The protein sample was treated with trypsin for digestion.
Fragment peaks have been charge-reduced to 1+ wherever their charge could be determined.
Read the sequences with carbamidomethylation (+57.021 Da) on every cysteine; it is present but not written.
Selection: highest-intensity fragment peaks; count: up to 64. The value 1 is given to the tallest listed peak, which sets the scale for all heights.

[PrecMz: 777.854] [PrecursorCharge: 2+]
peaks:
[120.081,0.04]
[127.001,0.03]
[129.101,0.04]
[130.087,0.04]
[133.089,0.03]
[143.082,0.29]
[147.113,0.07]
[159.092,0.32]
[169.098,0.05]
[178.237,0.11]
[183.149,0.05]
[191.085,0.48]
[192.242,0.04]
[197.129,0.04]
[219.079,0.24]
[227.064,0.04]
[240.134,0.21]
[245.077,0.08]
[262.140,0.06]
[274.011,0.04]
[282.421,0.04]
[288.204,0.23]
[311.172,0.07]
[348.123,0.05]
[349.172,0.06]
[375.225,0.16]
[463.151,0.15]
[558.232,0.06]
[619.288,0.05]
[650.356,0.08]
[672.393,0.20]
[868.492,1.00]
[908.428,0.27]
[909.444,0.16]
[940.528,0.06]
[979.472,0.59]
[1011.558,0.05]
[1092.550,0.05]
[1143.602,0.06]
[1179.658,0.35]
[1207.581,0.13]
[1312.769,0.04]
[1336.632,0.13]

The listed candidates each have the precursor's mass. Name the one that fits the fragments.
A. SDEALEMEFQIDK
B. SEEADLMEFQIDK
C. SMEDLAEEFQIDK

It's C: SMEDLAEEFQIDK.

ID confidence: firm
Identified fragments:
120.081	imm. F
129.101	y1-H2O
130.087	y1-NH3
147.113	y1
191.085	a2
219.079	b2
227.064	internal ED-H2O
245.077	internal ED
262.140	y2
348.123	b3
375.225	y3
463.151	b4
558.232	b5-H2O
650.356	y5
908.428	y7
979.472	y8
1092.550	y9
1207.581	y10
1336.632	y11